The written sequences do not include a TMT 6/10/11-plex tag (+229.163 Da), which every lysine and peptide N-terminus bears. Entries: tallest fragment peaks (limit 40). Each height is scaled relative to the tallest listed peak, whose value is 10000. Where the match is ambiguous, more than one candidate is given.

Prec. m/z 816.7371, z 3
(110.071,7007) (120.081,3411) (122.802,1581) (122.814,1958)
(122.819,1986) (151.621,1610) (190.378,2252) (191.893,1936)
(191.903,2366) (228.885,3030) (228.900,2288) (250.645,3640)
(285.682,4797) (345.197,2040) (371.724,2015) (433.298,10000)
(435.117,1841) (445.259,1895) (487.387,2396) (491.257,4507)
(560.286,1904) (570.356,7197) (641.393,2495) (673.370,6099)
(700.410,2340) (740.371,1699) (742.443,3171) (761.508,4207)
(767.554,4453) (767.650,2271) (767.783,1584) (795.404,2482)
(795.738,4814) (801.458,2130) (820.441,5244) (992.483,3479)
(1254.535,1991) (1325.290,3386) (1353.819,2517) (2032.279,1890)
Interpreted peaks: 433.30 is y2, 570.36 is y3, 285.68 is y3^2+, 641.39 is y4, 742.44 is y5, 371.72 is y5^2+, 445.26 is y6^2+, 345.20 is b1, 560.29 is b3, 673.37 is b4, 820.44 is b5, 992.48 is b7, 795.40 is precursor-CH4SO^3+, 435.12 is int GDM[Oxidation]D, 110.07 is H immonium, 120.08 is F immonium, 795.74 is precursor-CH4SO^3+ 13C
Matches: {"DQSIFGDM[Oxidation]DFGTFTAHGK": "99%"}
Monoisotopic mass: 2447.1833 Da; Bond coverage: 10 of 17; Stretches of unproven order: Q2-S3, G6-D7, M8-T12, G17-K18

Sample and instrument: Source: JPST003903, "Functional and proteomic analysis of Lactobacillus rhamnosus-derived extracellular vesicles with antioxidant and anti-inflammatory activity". The sample was obtained from Lacticaseibacillus rhamnosus. Conditions of this sample: strain: BS-Pro-8 (KCTC 15876BP); material: bacterial vesicles (extracellular vesicles and cell-derived vesicles, pooled); method: TMT 6-plex, nano-LC C18, Orbitrap Exploris 480; tmt channels: extracellular vesicles and cell-derived vesicles. The sample was digested using trypsin. The experiment used HCD for fragmentation.